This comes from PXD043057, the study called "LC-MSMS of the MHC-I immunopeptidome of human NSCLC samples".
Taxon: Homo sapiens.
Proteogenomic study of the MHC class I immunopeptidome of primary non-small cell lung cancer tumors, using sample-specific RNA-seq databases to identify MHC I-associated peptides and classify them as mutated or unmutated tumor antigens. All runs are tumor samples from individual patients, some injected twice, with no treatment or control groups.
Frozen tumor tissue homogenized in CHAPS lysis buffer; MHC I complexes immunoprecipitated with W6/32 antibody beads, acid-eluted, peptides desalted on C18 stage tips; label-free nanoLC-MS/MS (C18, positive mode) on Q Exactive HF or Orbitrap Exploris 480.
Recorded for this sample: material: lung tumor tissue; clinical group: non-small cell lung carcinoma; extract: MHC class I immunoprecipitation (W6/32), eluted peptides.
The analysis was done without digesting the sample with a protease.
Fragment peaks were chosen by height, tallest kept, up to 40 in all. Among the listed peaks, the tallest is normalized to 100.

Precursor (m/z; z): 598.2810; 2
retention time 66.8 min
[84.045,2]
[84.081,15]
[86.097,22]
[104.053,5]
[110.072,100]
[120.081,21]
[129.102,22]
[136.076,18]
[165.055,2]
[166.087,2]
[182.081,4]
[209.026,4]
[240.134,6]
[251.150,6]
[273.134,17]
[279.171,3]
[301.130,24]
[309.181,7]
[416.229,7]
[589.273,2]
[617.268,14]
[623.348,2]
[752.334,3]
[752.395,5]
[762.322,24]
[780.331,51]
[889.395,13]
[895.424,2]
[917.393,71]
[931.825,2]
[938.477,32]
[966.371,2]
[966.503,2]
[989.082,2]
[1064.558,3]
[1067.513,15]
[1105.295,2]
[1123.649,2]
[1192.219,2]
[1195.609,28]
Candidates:
- HYTNTYHIF (99%)
Mods: none
Molecular formula: C57H74N14O15
Precursor mass error: +1.4 ppm
Backbone bonds with an ion: 5 of 8
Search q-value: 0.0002
Taxon: Homo sapiens
Precursor neutral mass: 1194.547 Da
Stretches of unproven order: H1-Y2, T3-T5
What each peak is: 86.10 imm. L/I | 110.07 imm. H | 120.08 imm. F | 136.08 imm. Y | 166.09 y_1 | 251.15 internal HI | 273.13 a_2 | 279.17 y_2 | 301.13 b_2 | 416.23 y_3 | 589.27 p-18^2+ | 617.27 b_5 | 752.33 a_6 | 762.32 b_6-18 | 780.33 b_6 | 889.40 a_7 | 895.42 y_7 | 917.39 b_7